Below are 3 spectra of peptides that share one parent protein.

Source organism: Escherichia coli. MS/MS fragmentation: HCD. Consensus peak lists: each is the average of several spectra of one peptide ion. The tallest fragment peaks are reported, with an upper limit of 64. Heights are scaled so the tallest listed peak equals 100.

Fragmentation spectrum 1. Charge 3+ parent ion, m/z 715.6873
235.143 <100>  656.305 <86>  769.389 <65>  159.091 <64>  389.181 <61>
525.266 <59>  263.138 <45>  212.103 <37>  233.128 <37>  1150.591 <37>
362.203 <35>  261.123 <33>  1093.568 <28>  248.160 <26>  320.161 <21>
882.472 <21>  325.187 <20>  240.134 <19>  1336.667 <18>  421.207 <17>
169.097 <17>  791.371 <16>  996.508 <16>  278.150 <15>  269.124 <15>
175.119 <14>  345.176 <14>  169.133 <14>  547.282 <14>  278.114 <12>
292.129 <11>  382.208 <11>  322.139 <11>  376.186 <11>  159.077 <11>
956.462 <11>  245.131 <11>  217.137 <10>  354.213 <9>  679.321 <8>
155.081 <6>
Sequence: VYGTPYQWGPNLLMYNTK 99%
Ion assignments: 155.081 = internal GP, 159.077 = internal GT, 159.091 = immonium W, 212.103 = internal PN, 233.128 = internal PY-CO, 235.143 = a2, 245.131 = b2-H2O, 248.160 = y2, 261.123 = internal PY, 263.138 = b2, 269.124 = internal GPN, 278.114 = internal YN, 292.129 = internal YQ, 320.161 = b3, 322.139 = internal YGT, 325.187 = internal PNL, 345.176 = y3-NH3, 362.203 = y3, 382.208 = internal GPNL, 389.181 = internal PYQ, 421.207 = b4, 525.266 = y4, 547.282 = y9²⁺, 656.305 = y5, 769.389 = y6, 791.371 = b7-H2O, 882.472 = y7, 996.508 = y8, 1093.568 = y9, 1150.591 = y10, 1336.667 = y11

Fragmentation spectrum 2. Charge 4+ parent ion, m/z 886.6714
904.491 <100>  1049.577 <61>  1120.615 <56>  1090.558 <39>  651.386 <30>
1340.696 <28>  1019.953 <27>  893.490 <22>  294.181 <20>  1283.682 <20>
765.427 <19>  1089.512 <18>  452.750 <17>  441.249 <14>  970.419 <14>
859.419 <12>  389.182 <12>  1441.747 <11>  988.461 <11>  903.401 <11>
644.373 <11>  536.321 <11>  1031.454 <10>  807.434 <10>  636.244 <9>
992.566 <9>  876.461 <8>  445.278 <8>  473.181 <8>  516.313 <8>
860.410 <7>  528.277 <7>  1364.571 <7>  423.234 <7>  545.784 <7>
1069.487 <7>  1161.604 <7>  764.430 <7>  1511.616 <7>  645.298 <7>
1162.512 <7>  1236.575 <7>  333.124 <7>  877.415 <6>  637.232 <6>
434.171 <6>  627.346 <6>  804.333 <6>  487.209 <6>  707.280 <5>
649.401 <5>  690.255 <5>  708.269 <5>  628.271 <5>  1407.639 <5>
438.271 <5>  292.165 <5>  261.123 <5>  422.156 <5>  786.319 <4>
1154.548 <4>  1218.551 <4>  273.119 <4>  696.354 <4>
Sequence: YWHDTTVQMSDFKNEGVVASSAWPYQANALK 99%
Ion assignments: 261.123 = internal PY, 389.182 = internal PYQ, 445.278 = y4, 452.750 = y8²⁺, 487.209 = b3, 516.313 = y5, 545.784 = y9²⁺, 627.346 = y6-NH3, 628.271 = b15³⁺, 644.373 = y6, 645.298 = internal PYQANA, 786.319 = b6-H2O, 804.333 = b6, 807.434 = y7, 903.401 = b7, 904.491 = y8, 970.419 = b16²⁺, 1019.953 = b17²⁺, 1031.454 = b8, 1069.487 = b18²⁺, 1090.558 = y9, 1161.604 = y10, 1162.512 = b9, 1218.551 = b22-H2O²⁺, 1364.571 = b11, 1511.616 = b12

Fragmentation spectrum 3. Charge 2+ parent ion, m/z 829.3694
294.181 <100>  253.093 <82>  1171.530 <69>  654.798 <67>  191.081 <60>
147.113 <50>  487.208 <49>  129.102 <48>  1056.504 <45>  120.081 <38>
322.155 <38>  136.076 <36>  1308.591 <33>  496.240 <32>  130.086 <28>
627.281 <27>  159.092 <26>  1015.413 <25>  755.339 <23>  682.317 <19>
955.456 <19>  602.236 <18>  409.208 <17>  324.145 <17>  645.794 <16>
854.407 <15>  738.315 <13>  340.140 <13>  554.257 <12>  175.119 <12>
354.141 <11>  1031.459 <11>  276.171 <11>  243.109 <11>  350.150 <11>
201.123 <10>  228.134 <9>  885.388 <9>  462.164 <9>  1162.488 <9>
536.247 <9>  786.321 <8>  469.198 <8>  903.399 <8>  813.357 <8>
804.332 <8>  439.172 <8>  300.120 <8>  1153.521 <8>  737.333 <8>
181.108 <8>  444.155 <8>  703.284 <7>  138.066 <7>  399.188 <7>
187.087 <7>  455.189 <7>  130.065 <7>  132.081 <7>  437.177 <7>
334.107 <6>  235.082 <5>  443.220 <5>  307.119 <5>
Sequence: YWHDTTVQMSDFK 99%
Ion assignments: 120.081 = immonium F, 129.102 = y1-H2O, 130.086 = y1-NH3, 136.076 = immonium Y, 147.113 = y1, 159.092 = immonium W, 201.123 = internal TV, 228.134 = internal VQ, 253.093 = internal HD, 276.171 = y2-H2O, 294.181 = y2, 322.155 = a2, 324.145 = internal WH, 334.107 = internal MSD, 350.150 = b2, 354.141 = internal HDT, 409.208 = y3, 439.172 = internal WHD, 455.189 = internal HDTT, 462.164 = internal QMSD, 469.198 = b3-H2O, 487.208 = b3, 496.240 = y4, 602.236 = b4, 627.281 = y5, 645.794 = y11-H2O²⁺, 654.798 = y11²⁺, 703.284 = b5, 737.333 = y6-H2O, 738.315 = y6-NH3, 755.339 = y6, 786.321 = b6-H2O, 804.332 = b6, 854.407 = y7, 885.388 = b7-H2O, 903.399 = b7, 955.456 = y8, 1031.459 = b8, 1056.504 = y9, 1153.521 = y10-H2O, 1171.530 = y10, 1308.591 = y11

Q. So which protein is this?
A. Bifunctional polyhydroxybutyrate synthase / ABC transporter periplasmic binding protein (ydcS, P76108).

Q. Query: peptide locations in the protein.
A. VYGTPYQWGPNLLMYNTK (137-154), YWHDTTVQMSDFK (235-247), YWHDTTVQMSDFKNEGVVASSAWPYQANALK (235-265).

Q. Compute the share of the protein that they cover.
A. 49 of 381 residues, which is 13%.